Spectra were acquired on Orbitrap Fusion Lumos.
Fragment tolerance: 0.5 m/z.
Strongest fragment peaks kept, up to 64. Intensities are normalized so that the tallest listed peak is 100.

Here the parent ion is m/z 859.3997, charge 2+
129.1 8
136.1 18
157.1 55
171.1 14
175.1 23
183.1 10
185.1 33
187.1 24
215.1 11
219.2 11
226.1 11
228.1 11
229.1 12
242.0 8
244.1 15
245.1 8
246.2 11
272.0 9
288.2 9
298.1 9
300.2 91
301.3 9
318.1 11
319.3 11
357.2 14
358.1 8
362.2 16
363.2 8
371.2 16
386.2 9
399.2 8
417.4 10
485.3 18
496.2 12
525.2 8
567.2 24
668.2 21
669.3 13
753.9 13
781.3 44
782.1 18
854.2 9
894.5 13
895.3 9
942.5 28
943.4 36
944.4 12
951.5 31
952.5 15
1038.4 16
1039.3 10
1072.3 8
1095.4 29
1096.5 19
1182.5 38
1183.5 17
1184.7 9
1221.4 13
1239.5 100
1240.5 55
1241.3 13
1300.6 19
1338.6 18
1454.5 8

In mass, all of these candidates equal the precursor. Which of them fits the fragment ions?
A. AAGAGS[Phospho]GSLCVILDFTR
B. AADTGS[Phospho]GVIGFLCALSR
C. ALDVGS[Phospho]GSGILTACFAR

C

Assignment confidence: near certain, 98%
Matched peaks:
a2: 157.1
y1: 175.1
b2: 185.1
y2-H2O: 228.1
y2-NH3: 229.1
y2: 246.2
a3: 272.0
b3: 300.2
a4: 371.2
b4: 399.2
y4: 496.2
b6-H3PO4: 525.2
y5: 567.2
y6: 668.2
y7: 781.3
y7 isotope: 782.1
y8: 894.5
y8 isotope: 895.3
y9: 951.5
y10: 1038.4
y10 isotope: 1039.3
y11: 1095.4
y11 isotope: 1096.5
b15-H2O: 1454.5